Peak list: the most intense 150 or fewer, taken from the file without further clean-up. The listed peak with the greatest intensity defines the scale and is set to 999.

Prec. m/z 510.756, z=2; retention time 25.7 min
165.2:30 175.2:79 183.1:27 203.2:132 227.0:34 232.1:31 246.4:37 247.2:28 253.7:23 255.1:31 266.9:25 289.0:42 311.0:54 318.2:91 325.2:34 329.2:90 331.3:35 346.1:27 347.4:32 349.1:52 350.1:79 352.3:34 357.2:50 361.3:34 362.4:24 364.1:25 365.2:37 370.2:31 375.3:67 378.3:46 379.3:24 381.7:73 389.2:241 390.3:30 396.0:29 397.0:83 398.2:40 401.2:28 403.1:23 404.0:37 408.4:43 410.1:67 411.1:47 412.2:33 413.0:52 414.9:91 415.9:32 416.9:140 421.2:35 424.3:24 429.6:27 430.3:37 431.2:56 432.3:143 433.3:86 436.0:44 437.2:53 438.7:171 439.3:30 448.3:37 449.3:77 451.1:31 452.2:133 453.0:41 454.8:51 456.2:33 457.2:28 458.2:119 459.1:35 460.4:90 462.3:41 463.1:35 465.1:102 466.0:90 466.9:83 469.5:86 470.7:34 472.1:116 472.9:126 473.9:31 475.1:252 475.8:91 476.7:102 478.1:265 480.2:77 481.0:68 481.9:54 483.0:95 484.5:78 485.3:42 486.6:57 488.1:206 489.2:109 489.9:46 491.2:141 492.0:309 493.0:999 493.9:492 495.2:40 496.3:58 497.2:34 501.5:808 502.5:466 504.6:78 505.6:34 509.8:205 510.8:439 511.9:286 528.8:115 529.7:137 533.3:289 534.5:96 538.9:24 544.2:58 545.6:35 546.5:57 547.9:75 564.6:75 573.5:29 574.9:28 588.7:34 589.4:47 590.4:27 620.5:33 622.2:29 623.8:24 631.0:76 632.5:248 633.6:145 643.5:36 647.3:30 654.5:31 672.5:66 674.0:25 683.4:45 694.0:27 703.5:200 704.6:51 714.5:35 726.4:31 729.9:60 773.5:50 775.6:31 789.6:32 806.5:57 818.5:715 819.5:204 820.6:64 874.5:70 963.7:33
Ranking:
1. AMDAVTGEVK, probability 99%
Modifications: none | Intensity explained: 26% | Bonds covered: 7 of 9 | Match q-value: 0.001 | Source protein: Leucine-binding protein domain-containing protein (ACA1_279470, L8H749) | Residues: 199-208 | Observed mass: 1019.497 Da | Specificity: one end was not made by the enzyme
Interpreted peaks:
m/z 501.5: p-H2O++
m/z 818.5: y8
m/z 533.3: y5
m/z 632.5: y6
m/z 389.2: b4
m/z 488.1: b5
m/z 819.5: y8 isotope
m/z 703.5: y7
m/z 432.3: y4
m/z 203.2: b2
m/z 318.2: b3
m/z 175.2: a2
m/z 874.5: b9
m/z 375.3: y3
m/z 704.6: y7 isotope
m/z 357.2: y3-H2O
m/z 589.4: b6
m/z 390.3: b4 isotope

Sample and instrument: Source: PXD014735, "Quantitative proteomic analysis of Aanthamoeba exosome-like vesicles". Origin (species): Acanthamoeba castellanii. The study characterises extracellular vesicles released by the free-living amoeba Acanthamoeba castellanii and tests their effects on host cells. Vesicles purified from culture supernatant were profiled by label-free LC-MS/MS proteomics in a single run. Sample conditions: strain: ATCC 30010; material: extracellular vesicles from culture supernatant; medium: PYG medium (proteose peptone yeast extract glucose); extract: exosome-like vesicle protein, trypsin digest, desalted. The peptides come from proteins digested with trypsin. The peptide ions were fragmented by CID; the mass spectrometer was LTQ Orbitrap. Low-resolution MS/MS; allow 0.5 m/z on fragment masses.